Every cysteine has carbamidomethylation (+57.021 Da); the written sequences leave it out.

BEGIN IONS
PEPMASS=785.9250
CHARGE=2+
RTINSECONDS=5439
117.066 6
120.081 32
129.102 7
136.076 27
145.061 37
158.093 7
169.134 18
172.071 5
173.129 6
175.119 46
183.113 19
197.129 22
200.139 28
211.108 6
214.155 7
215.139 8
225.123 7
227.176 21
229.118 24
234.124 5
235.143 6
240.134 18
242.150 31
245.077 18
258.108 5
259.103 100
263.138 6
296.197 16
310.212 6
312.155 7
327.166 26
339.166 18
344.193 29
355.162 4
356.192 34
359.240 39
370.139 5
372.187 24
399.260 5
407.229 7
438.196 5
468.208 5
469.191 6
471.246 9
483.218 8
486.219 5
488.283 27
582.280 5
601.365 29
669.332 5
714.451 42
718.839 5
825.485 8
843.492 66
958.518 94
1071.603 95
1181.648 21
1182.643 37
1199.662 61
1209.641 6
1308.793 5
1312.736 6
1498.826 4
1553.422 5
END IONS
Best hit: SGNIQLDEIIEIAR (0.99)
Monoisotopic mass: 1569.8362 Da; Error: -0.5 ppm; Share of listed intensity explained: 72%; Bond coverage: 11 of 13; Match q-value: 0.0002; Source protein: Large ribosomal subunit protein uL11A (RPL12A, P0CX53); Order not shown by the fragments: S1-G2, I12-A13
Assignments: 117.066 is a2+; 145.061 is b2+; 158.093 is y1-NH3+; 172.071 is int. GN; 175.119 is y1+; 214.155 is int. IQ-CO; 227.176 is int. II; 229.118 is int. LD; 242.150 is int. IQ; 245.077 is int. DE; 259.103 is b3+; 344.193 is a4+; 355.162 is b4-NH3+; 356.192 is int. NIQ; 359.240 is y3+; 372.187 is b4+; 471.246 is y8-NH3++; 483.218 is b5-NH3+; 486.219 is int. QLDE; 488.283 is y4+; 601.365 is y5+; 714.451 is y6+; 825.485 is y7-H2O+; 843.492 is y7+; 958.518 is y8+; 1071.603 is y9+; 1181.648 is y10-H2O+; 1182.643 is y10-NH3+; 1199.662 is y10+; 1312.736 is y11+

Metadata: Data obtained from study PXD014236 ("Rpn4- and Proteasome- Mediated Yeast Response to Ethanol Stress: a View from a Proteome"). Sample from Saccharomyces cerevisiae. Protease for the digest: trypsin. Tandem mass spectra were obtained on Q Exactive HF.